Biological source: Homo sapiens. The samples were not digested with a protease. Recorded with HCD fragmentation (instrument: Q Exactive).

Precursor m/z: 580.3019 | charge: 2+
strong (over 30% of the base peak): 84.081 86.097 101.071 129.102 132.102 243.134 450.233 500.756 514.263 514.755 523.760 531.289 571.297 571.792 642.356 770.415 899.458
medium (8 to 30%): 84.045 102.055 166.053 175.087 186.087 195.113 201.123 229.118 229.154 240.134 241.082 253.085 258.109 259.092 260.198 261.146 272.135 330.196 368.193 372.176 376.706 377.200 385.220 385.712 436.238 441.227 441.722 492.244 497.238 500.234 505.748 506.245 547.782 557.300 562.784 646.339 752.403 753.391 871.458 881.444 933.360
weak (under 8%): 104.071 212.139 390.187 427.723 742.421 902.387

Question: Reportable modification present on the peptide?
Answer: Nope.

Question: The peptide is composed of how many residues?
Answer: A total of 9 residues.

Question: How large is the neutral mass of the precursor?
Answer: Take the m/z, subtract 1.00728, multiply what remains by 2, and you get 1158.589 Da.

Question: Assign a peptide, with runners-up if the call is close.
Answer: {"RDLEKQEEL": "99%"}

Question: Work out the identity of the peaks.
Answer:
514.263	b(4)
514.755	b(8)++
642.356	b(5)
571.792	precursor-NH3++
450.233	b(7)++
243.134	y(2)-H2O
84.081	imm(K-NH3)
770.415	b(6)
571.297	precursor-H2O++
132.102	y(1)
899.458	b(7)
86.097	imm(L/I)
101.071	imm(Q)
506.245	b(8)-NH3++
505.748	b(8)-H2O++
376.706	b(6)-H2O++
102.055	imm(E)
241.082	EE-H2O internal
753.391	b(6)-NH3
385.712	b(6)++
377.200	b(6)-NH3++
84.045	imm(E-H2O)
385.220	b(3)
272.135	b(2)
441.227	b(7)-H2O++
441.722	b(7)-NH3++
368.193	b(3)-NH3
259.092	EE internal
497.238	b(4)-NH3
646.339	y(5)
881.444	b(7)-H2O
258.109	QE internal
229.118	DL internal
201.123	DL-CO internal
752.403	b(6)-H2O
372.176	y(3)-H2O
500.234	y(4)-H2O
871.458	a(7)
261.146	y(2)
742.421	a(6)
390.187	y(3)

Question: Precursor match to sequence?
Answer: Error +1.0 ppm vs. calculated m/z 580.3013.